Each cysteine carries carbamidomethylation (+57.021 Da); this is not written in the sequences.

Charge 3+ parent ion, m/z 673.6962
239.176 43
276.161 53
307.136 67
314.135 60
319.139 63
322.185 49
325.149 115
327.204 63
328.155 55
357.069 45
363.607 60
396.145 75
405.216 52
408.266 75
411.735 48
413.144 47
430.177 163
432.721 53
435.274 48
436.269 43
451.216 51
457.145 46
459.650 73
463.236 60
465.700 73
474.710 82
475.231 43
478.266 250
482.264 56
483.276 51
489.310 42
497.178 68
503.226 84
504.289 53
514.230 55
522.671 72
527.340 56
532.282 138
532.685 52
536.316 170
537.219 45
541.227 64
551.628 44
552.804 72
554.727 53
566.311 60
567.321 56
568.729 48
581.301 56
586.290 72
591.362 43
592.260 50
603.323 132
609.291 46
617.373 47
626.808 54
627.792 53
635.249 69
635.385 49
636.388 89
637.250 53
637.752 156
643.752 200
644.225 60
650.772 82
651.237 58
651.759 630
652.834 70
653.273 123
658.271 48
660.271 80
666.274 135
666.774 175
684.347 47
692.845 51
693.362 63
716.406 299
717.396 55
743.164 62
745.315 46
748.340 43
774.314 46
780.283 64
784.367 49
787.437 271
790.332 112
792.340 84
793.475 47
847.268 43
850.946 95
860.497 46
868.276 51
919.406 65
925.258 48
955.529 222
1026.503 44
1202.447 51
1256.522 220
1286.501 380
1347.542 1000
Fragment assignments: 276.161 y2 +TR, 532.282 y4 +QQ, 603.323 y5 +A, 716.406 y6 +L, 787.437 y7 +A, 955.529 y9 +PA, 478.266 y9^2, 692.845 y12^2 +WQD, 322.185 b3 +LHA, 435.274 b4 +I, 536.316 b5 +T, 635.385 b6 +V, 581.301 b10^2, 586.290 y5-NH3, 684.347 y12-NH3^2, 617.373 b6-H2O
Candidates:
  LHAITVWQDPAALAQQTR, probability 0.99
Chemical formula: C90H143N27O26
Monoisotopic mass: 2018.0698 Da
Explained intensity: 21%
Bond coverage: 11 of 17
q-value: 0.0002
From protein: Tryptophan--tRNA ligase (trpS, Q9AC05)
Protein positions: 53-70
Organism: Caulobacter vibrioides
Specificity: one end was not made by the enzyme
Residues the ladder does not order: L1-A3, W7-D9, T17-R18

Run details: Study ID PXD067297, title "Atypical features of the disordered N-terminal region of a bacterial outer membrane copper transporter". Sample from Caulobacter vibrioides NA1000. Sample details: strain: NA1000; medium: PYE. Protease used: trypsin. Instrument for these spectra: timsTOF Pro.